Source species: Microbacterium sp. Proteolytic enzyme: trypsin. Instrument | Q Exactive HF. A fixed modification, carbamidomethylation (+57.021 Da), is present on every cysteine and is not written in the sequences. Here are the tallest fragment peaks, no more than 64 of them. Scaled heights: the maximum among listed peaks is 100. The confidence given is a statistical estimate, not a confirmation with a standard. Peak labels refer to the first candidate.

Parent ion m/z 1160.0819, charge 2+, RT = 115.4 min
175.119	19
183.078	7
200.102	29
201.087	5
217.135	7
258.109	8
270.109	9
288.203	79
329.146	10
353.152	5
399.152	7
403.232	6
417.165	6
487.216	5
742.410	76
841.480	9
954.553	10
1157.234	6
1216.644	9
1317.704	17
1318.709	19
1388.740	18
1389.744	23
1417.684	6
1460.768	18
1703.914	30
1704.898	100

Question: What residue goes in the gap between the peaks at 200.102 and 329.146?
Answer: Here the gap is 129.044, a match for glutamate (E) with its residue mass of 129.043.

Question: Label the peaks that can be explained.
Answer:
175.119 → y1
288.203 → y2
403.232 → y3
742.410 → y6
841.480 → y7
954.553 → y8
1216.644 → y10
1317.704 → y11
1388.740 → y12
1703.914 → y15
200.102 → b2
329.146 → b3
487.216 → b5
183.078 → b2-NH3
399.152 → b4-NH3
201.087 → internal-AE
258.109 → internal-QE
417.165 → internal-ESAE
1318.709 → y11 isotope
1389.744 → y12 isotope

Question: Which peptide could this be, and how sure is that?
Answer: AQESAEPFAATFDLVPEIDIR
Conf.: confident

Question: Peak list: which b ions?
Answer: b2, b3 and b5.